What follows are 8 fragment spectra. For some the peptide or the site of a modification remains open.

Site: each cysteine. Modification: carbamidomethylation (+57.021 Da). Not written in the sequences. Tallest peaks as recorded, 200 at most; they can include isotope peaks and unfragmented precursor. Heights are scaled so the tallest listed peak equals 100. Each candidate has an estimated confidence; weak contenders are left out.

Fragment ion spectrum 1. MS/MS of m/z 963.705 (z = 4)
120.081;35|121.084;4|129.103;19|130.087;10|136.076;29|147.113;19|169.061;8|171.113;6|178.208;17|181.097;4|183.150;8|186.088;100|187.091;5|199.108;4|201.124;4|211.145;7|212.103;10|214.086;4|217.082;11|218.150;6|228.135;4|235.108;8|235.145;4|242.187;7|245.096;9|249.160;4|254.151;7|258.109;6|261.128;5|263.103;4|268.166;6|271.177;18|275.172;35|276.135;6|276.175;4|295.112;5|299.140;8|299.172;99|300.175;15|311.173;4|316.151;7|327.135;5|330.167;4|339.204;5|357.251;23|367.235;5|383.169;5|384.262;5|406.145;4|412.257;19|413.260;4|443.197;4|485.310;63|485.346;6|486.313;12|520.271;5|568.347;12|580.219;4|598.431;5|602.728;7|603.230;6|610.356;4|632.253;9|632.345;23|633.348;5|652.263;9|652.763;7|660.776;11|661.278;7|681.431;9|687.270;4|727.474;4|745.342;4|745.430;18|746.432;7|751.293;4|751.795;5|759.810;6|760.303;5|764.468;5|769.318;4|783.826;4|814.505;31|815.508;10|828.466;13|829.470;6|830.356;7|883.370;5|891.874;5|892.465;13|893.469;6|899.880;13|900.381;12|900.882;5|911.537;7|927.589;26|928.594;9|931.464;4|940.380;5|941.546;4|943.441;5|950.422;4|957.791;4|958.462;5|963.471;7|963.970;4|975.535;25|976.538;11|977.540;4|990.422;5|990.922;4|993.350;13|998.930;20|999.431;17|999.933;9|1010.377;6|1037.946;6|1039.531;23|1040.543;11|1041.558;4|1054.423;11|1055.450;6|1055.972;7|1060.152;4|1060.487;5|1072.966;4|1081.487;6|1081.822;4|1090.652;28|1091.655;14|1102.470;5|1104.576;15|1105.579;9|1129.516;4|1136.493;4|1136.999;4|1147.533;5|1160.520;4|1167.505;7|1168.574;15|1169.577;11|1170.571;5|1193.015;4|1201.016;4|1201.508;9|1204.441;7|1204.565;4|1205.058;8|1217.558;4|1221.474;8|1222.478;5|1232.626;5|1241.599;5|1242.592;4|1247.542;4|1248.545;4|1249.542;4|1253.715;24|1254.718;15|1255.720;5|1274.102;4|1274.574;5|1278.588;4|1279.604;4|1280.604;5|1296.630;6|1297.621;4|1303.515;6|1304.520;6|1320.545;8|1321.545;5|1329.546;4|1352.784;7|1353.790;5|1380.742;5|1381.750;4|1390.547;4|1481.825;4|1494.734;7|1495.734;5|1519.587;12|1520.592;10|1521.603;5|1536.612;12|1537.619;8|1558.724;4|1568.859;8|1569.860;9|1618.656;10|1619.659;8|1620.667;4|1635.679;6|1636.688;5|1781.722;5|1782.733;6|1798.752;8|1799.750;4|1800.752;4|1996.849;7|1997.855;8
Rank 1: none found
Observed mass: 3850.791 Da

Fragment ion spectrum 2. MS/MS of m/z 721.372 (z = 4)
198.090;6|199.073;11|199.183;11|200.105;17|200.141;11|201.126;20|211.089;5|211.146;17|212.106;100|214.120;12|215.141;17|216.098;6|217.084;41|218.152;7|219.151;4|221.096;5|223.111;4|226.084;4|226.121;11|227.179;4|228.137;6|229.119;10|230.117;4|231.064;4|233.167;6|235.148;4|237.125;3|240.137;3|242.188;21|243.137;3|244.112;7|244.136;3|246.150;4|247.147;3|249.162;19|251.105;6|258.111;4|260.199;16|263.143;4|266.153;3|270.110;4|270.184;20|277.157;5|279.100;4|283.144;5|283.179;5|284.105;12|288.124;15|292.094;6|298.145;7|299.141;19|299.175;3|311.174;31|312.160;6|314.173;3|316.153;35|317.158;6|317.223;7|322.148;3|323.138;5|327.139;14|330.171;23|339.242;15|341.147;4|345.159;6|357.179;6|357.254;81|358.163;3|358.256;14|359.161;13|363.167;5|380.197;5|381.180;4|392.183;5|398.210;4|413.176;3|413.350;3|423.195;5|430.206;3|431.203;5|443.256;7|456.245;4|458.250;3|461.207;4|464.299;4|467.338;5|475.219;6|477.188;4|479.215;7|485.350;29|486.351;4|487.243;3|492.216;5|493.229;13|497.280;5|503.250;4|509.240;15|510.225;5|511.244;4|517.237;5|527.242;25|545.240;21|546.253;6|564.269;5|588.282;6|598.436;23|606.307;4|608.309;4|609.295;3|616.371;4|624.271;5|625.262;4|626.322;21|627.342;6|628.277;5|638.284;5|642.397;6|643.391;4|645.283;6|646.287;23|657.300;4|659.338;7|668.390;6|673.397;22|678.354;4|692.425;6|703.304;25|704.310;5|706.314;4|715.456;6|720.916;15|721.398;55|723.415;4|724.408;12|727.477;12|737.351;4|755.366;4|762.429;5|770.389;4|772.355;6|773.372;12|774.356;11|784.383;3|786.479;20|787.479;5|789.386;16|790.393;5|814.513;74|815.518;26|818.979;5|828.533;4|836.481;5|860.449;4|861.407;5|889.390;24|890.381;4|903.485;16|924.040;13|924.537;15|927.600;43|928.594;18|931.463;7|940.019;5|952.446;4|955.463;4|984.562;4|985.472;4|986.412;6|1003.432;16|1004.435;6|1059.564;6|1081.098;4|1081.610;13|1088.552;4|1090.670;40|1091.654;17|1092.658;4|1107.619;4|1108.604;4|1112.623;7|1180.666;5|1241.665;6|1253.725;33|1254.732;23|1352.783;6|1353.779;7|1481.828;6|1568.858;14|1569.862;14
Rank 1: N(deam)DKWTGWNPNVSEVYYLSELKPIK with an M+1 precursor (strong) / N(deam)DKWTGWNPN(deam)VSEVYYLSELKPIK (very weak)
Observed mass: 2881.459 Da (M+1 peak)
Ion assignments, taking the likeliest candidate: 231.064 b2 | 242.188 y2-H2O | 260.199 y2 | 298.145 int(VSE-H2O) | 311.174 int(PNV) | 312.160 int(LSE-H2O) | 316.153 int(VSE) | 317.158 int(VSE)+i | 330.171 int(LSE) | 339.242 y3-H2O | 341.147 b3-H2O | 345.159 int(WTG) | 357.254 y3 | 358.256 y3+i | 359.161 b3 | 392.183 int(EVY) | 398.210 int(PNVS) | 430.206 int(DKW) | 443.256 int(LSEL) | 464.299 y8(2+) | 467.338 y4-H2O | 479.215 int(SEVY) | 485.350 y4 | 486.351 y4+i | 493.229 int(YLSE) | 517.237 a4 | 527.242 b4-H2O | 545.240 b4 | 546.253 b4+i | 598.436 y5 | 626.322 int(PNVSEV) | 628.277 b5-H2O | 646.287 b5 | 657.300 b11(2+) | 668.390 y11-NH3(2+) | 703.304 b6 | 704.310 b6+i | 727.477 y6 | 814.513 y7 | 815.518 y7+i | 861.407 a7 | 889.390 b7 | 890.381 b7+i | 927.600 y8 | 928.594 y8+i | 940.019 y16(2+) | 986.412 b8-NH3 | 1003.432 b8 | 1004.435 b8+i | 1081.098 y18-H2O(2+) | 1081.610 y18-H2O(2+)+i | 1090.670 y9 | 1253.725 y10 | 1254.732 y10+i | 1352.783 y11 | 1353.779 y11+i | 1481.828 y12 | 1568.858 y13 | 1569.862 y13+i

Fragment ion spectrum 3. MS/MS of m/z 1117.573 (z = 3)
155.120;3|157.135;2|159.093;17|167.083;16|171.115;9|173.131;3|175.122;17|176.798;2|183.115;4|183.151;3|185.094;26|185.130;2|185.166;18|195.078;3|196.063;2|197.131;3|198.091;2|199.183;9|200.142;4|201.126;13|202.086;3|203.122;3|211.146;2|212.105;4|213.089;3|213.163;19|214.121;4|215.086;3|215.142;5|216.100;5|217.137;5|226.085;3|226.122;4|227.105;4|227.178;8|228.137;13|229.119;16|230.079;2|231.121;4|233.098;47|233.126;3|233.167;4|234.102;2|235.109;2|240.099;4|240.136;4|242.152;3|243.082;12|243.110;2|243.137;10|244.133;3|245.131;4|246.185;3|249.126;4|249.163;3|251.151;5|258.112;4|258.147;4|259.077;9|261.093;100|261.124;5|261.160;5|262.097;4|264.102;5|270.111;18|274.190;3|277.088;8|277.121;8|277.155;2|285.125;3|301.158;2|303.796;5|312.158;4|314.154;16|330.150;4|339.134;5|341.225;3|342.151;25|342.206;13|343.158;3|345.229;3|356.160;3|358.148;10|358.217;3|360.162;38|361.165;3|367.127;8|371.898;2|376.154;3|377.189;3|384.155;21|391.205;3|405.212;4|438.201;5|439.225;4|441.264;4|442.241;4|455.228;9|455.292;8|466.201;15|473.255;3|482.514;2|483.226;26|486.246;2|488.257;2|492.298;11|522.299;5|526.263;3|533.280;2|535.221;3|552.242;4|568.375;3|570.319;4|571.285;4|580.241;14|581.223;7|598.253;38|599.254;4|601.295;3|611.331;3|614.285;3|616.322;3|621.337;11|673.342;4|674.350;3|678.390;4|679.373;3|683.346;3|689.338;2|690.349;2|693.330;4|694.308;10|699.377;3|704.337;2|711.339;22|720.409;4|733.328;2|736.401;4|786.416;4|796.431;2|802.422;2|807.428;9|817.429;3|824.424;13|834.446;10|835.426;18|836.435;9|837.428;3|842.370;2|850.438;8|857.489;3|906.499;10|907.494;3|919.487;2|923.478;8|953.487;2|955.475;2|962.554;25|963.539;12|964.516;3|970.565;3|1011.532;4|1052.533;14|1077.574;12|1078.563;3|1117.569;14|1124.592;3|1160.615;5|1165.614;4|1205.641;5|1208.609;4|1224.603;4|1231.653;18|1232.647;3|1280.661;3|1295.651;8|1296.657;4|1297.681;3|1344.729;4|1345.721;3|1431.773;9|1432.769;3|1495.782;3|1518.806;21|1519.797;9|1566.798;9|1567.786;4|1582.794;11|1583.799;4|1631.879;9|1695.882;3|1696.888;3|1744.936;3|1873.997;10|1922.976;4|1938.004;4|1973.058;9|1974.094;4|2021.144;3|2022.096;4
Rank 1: not identified
Observed mass: 3349.697 Da

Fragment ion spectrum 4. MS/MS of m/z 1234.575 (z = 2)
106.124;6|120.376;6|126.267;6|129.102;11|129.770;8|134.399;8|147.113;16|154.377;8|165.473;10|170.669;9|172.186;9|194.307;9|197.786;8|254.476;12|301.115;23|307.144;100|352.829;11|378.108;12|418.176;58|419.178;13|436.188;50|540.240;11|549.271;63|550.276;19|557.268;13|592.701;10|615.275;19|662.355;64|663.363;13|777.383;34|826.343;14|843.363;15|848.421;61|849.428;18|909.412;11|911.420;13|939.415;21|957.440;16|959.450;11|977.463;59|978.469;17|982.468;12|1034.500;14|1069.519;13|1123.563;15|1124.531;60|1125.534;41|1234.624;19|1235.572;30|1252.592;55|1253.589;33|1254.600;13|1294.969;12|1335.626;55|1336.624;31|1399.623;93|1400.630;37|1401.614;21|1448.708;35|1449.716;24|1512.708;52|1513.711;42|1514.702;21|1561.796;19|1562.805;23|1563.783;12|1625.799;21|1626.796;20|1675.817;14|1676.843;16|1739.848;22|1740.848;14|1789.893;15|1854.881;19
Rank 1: VDGGASQNNLLM(ox)QFQ(deam)ADLLECK (strong)
Observed mass: 2467.135 Da
Ion assignments: 129.102 y1-H2O | 147.113 y1 | 301.115 int(DGGA) | 307.144 y2 | 418.176 y3-H2O | 419.178 y3-H2O+i | 436.188 y3 | 549.271 y4 | 550.276 y4+i | 615.275 b7 | 662.355 y5 | 663.363 y5+i | 777.383 y6 | 843.363 b9 | 848.421 y7 | 849.428 y7+i | 939.415 b10-NH3 | 959.450 y8-H2O | 977.463 y8 | 978.469 y8+i | 982.468 y16-H2O(2+) | 1124.531 y9 | 1125.534 y9+i | 1252.592 y10 | 1253.589 y10+i | 1254.600 y10+2i | 1335.626 y11-CH4SO | 1336.624 y11-CH4SO+i | 1399.623 y11 | 1400.630 y11+i | 1401.614 y11+2i | 1448.708 y12-CH4SO | 1449.716 y12-CH4SO+i | 1512.708 y12 | 1513.711 y12+i | 1514.702 y12+2i | 1561.796 y13-CH4SO | 1562.805 y13-CH4SO+i | 1563.783 y13-CH4SO+2i | 1625.799 y13 | 1626.796 y13+i | 1739.848 y14 | 1740.848 y14+i | 1789.893 y15-CH4SO

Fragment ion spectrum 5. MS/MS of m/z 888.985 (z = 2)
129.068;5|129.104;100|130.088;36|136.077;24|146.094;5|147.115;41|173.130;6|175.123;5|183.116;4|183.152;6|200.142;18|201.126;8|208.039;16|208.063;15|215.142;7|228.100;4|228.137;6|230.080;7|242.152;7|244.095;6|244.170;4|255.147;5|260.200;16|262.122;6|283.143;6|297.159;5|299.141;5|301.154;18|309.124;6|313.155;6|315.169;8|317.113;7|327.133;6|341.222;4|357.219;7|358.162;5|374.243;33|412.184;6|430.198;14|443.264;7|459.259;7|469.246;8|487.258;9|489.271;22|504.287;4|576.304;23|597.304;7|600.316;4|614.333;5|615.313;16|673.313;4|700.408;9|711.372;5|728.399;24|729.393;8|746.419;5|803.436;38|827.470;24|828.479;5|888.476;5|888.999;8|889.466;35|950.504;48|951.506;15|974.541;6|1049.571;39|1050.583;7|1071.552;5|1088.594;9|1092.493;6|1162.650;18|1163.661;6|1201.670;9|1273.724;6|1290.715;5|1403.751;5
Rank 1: KGN(deam)SVQIVFGGLSDNIK (very strong)
Observed mass: 1775.955 Da
Ion assignments: 129.104 y1-H2O | 130.088 y1-NH3 | 147.115 y1 | 173.130 int(LS-CO) | 183.116 int(LS-H2O) | 200.142 int(VQ-CO) | 201.126 int(LS) | 228.137 int(VQ) | 230.080 int(DN) | 242.152 int(QI) | 260.200 y2 | 262.122 int(FGG) | 283.143 b3-H2O | 297.159 int(SVQ-H2O) | 301.154 b3 | 315.169 int(SVQ) | 317.113 int(SDN) | 341.222 int(VQI) | 357.219 y3-NH3 | 374.243 y3 | 430.198 int(N(deam)SVQ) | 459.259 a5 | 469.246 b5-H2O | 487.258 b5 | 489.271 y4 | 576.304 y5 | 597.304 b6-H2O | 615.313 b6 | 700.408 a7 | 711.372 b7-NH3 | 728.399 b7 | 729.393 b7+i | 746.419 y7 | 803.436 y8 | 827.470 b8 | 828.479 b8+i | 888.999 precursor(2+) | 950.504 y9 | 951.506 y9+i | 974.541 b9 | 1049.571 y10 | 1050.583 y10+i | 1071.552 b11-NH3 | 1088.594 b11 | 1162.650 y11 | 1163.661 y11+i | 1201.670 b12 | 1290.715 y12 | 1403.751 b14

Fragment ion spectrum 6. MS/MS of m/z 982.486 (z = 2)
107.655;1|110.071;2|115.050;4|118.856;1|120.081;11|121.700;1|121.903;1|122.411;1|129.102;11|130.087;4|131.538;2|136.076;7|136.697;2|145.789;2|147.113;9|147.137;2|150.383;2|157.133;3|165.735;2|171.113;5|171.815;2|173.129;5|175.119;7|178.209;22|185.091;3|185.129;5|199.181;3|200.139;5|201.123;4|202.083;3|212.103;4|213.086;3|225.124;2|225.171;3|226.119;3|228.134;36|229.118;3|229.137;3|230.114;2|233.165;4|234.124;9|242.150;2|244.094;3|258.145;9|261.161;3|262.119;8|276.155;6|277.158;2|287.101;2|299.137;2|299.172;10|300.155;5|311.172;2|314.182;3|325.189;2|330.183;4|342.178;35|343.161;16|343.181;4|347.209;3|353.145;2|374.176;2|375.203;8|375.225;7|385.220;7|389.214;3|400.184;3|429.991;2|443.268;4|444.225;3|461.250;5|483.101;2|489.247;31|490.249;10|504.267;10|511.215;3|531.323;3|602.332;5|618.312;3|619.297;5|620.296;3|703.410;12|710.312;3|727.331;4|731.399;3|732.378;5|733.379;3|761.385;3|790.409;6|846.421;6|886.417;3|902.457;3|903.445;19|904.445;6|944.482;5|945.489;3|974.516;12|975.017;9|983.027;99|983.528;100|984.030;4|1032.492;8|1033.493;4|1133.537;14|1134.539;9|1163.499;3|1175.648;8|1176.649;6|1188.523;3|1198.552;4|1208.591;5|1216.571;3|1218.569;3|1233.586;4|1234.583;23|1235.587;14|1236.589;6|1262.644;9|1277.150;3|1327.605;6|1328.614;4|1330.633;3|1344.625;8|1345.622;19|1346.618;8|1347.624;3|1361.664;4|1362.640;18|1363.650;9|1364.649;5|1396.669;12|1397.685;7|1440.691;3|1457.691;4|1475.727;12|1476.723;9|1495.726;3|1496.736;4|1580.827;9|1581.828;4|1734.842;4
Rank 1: (ac)-AIN(deam)FIQTTEGN(deam)LNEVEK (weak) / (ac)-AIN(deam)FIQTTEGNLN(deam)EVEK (weak)
Observed mass: 1962.957 Da
Ion assignments, taking the likeliest candidate: 120.081 imm F | 129.102 y1-H2O | 130.087 y1-NH3 | 147.113 y1 | 200.139 int(LN-CO) | 201.123 int(IN(deam)-CO) | 212.103 int(QT-H2O) | 228.134 int(LN) | 229.118 int(IN(deam)) | 229.137 int(LN)+i | 230.114 int(QT) | 233.165 int(FI-CO) | 242.150 int(IQ) | 244.094 int(NE) | 258.145 y2-H2O | 261.161 int(FI) | 276.155 y2 | 277.158 y2+i | 343.161 int(N(deam)LN) | 375.225 y3 | 389.214 int(FIQ) | 400.184 int(GN(deam)LN) | 504.267 y4 | 618.312 y5 | 731.399 y6 | 846.421 y7 | 886.417 y8-NH3 | 903.445 y8 | 904.445 y8+i | 1032.492 y9 | 1033.493 y9+i | 1133.537 y10 | 1134.539 y10+i | 1233.586 b11 | 1234.583 y11 | 1235.587 y11+i | 1236.589 y11+2i | 1344.625 y12-H2O | 1345.622 y12-NH3 | 1346.618 y12-NH3+i | 1347.624 y12-NH3+2i | 1362.640 y12 | 1363.650 y12+i | 1364.649 y12+2i | 1475.727 y13 | 1476.723 y13+i

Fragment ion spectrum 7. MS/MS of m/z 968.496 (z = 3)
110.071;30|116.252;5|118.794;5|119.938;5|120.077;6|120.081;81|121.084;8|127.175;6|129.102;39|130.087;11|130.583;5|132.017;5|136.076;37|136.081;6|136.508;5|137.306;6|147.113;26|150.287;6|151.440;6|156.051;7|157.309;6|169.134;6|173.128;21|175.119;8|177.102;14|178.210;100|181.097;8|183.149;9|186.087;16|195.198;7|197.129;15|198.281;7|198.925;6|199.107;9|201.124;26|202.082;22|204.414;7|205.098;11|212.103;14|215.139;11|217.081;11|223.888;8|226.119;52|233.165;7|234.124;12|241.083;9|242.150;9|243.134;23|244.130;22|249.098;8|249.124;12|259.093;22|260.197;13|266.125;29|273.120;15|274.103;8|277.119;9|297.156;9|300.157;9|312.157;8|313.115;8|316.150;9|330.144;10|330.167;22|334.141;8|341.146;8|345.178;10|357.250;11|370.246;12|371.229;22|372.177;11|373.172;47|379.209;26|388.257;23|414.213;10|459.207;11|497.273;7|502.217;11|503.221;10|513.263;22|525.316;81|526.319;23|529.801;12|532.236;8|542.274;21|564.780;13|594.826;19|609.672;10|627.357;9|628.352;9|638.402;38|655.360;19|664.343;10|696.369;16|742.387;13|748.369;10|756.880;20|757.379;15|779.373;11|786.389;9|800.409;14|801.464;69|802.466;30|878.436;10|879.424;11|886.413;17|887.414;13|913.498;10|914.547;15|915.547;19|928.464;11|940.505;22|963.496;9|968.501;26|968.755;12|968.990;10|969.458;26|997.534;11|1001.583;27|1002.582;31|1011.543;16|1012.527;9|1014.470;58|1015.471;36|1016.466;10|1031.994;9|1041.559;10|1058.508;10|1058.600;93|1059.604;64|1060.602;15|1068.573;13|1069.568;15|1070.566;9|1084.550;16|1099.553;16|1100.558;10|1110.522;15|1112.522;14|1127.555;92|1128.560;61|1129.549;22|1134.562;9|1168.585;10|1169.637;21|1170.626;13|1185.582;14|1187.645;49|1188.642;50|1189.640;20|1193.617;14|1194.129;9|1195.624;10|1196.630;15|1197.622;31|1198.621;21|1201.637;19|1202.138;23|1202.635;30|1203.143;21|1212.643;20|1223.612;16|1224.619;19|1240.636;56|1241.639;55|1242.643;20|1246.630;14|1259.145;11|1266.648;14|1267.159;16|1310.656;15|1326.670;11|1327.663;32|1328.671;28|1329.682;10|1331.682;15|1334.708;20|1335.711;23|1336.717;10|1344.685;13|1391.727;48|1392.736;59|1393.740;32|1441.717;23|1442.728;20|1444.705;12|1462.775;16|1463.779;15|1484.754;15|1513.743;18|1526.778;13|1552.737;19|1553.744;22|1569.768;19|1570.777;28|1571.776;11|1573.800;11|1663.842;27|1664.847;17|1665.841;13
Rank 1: (ac)-SLEEPMRQ(deam)IISNAGFEGSIYIHQIK (strong)
Observed mass: 2902.466 Da
Ion assignments: 110.071 imm H | 120.081 imm F | 121.084 imm F+i | 129.102 y1-H2O | 130.087 y1-NH3 | 136.076 imm Y | 147.113 y1 | 173.128 int(IS-CO) | 177.102 int(GF-CO) | 186.087 int(NA) | 201.124 int(IS) | 202.082 int(SN) | 205.098 int(GF) | 215.139 a2 | 241.083 int(EE-H2O) | 242.150 int(QI) | 243.134 b2 | 249.124 int(FE-CO) | 259.093 int(EE) | 260.197 y2 | 266.125 int(HQ) | 273.120 int(SNA) | 274.103 int(EGS) | 277.119 int(FE) | 330.144 int(SNAG) | 334.141 int(GFE) | 370.246 y3-H2O | 371.229 y3-NH3 | 372.177 b3 | 379.209 int(IHQ) | 388.257 y3 | 414.213 int(YIH) | 525.316 y4 | 526.319 y4+i | 529.801 y9(2+) | 542.274 int(YIHQ) | 638.402 y5 | 664.343 b11(2+) | 696.369 y12(2+) | 748.369 b13-NH3(2+) | 756.880 b13(2+) | 757.379 b13(2+)+i | 801.464 y6 | 802.466 y6+i | 914.547 y7 | 968.501 precursor(3+) | 1001.583 y8 | 1002.582 y8+i | 1014.470 b8 | 1015.471 b8+i | 1016.466 b8+2i | 1041.559 y9-NH3 | 1058.600 y9 | 1059.604 y9+i | 1060.602 y9+2i | 1099.553 a9 | 1100.558 a9+i | 1110.522 b9-NH3 | 1127.555 b9 | 1128.560 b9+i | 1129.549 b9+2i | 1169.637 y10-H2O | 1170.626 y10-NH3 | 1187.645 y10 | 1188.642 y10+i | 1189.640 y10+2i | 1193.617 y21-NH3(2+) | 1194.129 y21-NH3(2+)+i | 1212.643 a10 | 1223.612 b10-NH3 | 1224.619 b10-NH3+i | 1240.636 b10 | 1241.639 b10+i | 1242.643 b10+2i | 1266.648 y22(2+) | 1267.159 y22(2+)+i | 1327.663 b11 | 1328.671 b11+i | 1329.682 b11+2i | 1334.708 y11 | 1335.711 y11+i | 1336.717 y11+2i | 1391.727 y12 | 1392.736 y12+i | 1393.740 y12+2i | 1441.717 b12 | 1442.728 b12+i | 1462.775 y13 | 1463.779 y13+i | 1552.737 b14-NH3 | 1553.744 b14-NH3+i | 1569.768 b14 | 1570.777 b14+i | 1571.776 b14+2i | 1663.842 y15 | 1664.847 y15+i | 1665.841 y15+2i

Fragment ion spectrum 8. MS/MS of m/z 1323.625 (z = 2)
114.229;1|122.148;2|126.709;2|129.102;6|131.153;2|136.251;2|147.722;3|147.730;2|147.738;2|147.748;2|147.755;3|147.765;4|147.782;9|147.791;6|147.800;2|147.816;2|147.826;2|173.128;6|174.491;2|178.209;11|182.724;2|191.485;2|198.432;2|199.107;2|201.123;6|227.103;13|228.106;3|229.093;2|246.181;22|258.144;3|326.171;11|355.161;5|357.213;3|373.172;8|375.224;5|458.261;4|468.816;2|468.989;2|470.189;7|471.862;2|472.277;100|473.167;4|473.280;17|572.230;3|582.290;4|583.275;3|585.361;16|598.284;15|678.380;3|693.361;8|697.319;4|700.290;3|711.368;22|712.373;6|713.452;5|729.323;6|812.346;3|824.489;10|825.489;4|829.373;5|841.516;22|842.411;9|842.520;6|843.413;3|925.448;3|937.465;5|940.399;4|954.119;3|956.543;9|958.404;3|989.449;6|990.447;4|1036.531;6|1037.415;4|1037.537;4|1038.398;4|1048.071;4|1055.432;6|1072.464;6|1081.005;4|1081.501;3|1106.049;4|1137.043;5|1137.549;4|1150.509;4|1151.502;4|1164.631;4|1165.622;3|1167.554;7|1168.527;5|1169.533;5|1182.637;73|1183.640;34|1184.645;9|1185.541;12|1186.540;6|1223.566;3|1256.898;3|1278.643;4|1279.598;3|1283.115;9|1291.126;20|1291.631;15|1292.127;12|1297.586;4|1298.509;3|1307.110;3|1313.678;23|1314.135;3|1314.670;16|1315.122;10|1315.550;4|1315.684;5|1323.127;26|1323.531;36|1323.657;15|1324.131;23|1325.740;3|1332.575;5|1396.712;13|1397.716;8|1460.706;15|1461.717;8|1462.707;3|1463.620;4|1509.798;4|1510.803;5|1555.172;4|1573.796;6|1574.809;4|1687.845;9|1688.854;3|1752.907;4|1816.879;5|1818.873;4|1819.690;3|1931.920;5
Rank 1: SLGDLNNDENLM(ox)MPEDQKLPEVK with an M+1 precursor (very strong)
Observed mass: 2645.235 Da (M+1 peak)
Ion assignments: 129.102 y1-H2O | 173.128 a2 | 199.107 int(PE-CO) | 201.123 b2 | 227.103 int(PE) | 228.106 int(PE)+i | 229.093 int(NN) | 246.181 y2 | 258.144 b3 | 326.171 int(PEV) | 355.161 b4-H2O | 357.213 y3-H2O | 373.172 b4 | 375.224 y3 | 470.189 int(PEDQ) | 472.277 y4 | 473.167 int(NNDE) | 473.280 y4+i | 582.290 b6-H2O | 583.275 b6-NH3 | 585.361 y5 | 598.284 int(PEDQK) | 697.319 b7-NH3 | 711.368 int(PEDQKL) | 712.373 int(PEDQKL)+i | 713.452 y6 | 812.346 b8-NH3 | 824.489 y7-NH3 | 825.489 y7-NH3+i | 829.373 b8 | 841.516 y7 | 842.520 y7+i | 940.399 b9-H2O | 956.543 y8 | 958.404 b9 | 1055.432 b10-NH3 | 1072.464 b10 | 1137.043 y19(2+) | 1137.549 y19(2+)+i | 1164.631 y10-H2O | 1165.622 y10-H2O+i | 1168.527 b11-NH3 | 1169.533 b11-NH3+i | 1182.637 y10 | 1183.640 y10+i | 1184.645 y10+2i | 1185.541 b11 | 1186.540 b11+i | 1279.598 y22(2+) | 1291.126 precursor-CH4SO(2+) | 1291.631 precursor-CH4SO(2+)+i | 1292.127 precursor-CH4SO(2+)+2i | 1313.678 y11 | 1314.135 precursor-H2O(2+) | 1314.670 y11+i | 1315.550 b12-NH3 | 1315.684 y11+2i | 1323.127 precursor(2+) | 1332.575 b12 | 1396.712 y12-CH4SO | 1397.716 y12-CH4SO+i | 1460.706 y12 | 1461.717 y12+i | 1462.707 y12+2i | 1463.620 b13 | 1509.798 y13-CH4SO | 1510.803 y13-CH4SO+i | 1573.796 y13 | 1574.809 y13+i | 1687.845 y14 | 1688.854 y14+i | 1752.907 y15-CH4SO | 1816.879 y15 | 1931.920 y16

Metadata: This sample is of Borreliella burgdorferi origin.